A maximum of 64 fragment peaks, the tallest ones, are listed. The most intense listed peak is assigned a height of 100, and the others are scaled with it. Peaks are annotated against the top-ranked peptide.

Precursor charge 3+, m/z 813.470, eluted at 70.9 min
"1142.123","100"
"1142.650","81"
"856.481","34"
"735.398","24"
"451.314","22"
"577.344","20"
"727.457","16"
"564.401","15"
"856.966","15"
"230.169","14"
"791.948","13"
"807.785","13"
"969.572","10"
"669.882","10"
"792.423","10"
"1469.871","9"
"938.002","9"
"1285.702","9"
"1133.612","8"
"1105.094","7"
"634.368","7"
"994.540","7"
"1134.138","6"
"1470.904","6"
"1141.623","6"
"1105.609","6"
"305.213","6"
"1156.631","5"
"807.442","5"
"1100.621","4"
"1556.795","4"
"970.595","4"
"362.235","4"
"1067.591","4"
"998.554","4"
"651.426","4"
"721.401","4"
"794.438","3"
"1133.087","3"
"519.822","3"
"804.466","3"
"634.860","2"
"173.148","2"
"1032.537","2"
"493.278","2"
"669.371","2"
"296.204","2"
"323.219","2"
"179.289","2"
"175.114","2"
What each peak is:
m/z 451.314: y1
m/z 564.401: y2
m/z 727.457: y3
m/z 969.572: y5
m/z 1100.621: y6
m/z 1285.702: y8
m/z 362.235: b1
m/z 493.278: b2
m/z 519.822: b4 2+
m/z 577.344: b5 2+
m/z 634.368: b6 2+
m/z 669.882: b7 2+
m/z 735.398: b8 2+
m/z 791.948: b9 2+
m/z 856.481: b10 2+
m/z 938.002: b11 2+
m/z 994.540: b12 2+
m/z 634.860: y8-NH3 2+
m/z 807.785: precursor-NH3 3+
m/z 305.213: whole tag
Interpretation: [TMTpro]-GMLK[TMTpro]DNAMLEYLK[TMTpro] (0.90)
Modified residues: a TMTpro tag on the N-terminus, a TMTpro tag on K4 and a TMTpro tag on K13; Elemental formula: C91[13C]21H187N19[15N]6O29S2; Calculated monoisotopic mass: 2437.3895 Da; Share of listed intensity explained: 41%; Bond coverage: 11 of 12; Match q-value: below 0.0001; Order taken from the database: L3-K4

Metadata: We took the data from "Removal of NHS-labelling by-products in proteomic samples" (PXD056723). Species in the dataset: Homo sapiens and Bos taurus. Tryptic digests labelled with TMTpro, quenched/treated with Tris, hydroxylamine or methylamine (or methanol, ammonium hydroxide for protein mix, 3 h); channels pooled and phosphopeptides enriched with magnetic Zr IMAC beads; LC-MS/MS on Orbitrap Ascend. Cleavage enzyme: trypsin. Mass spectrometer Orbitrap Ascend, fragmentation HCD.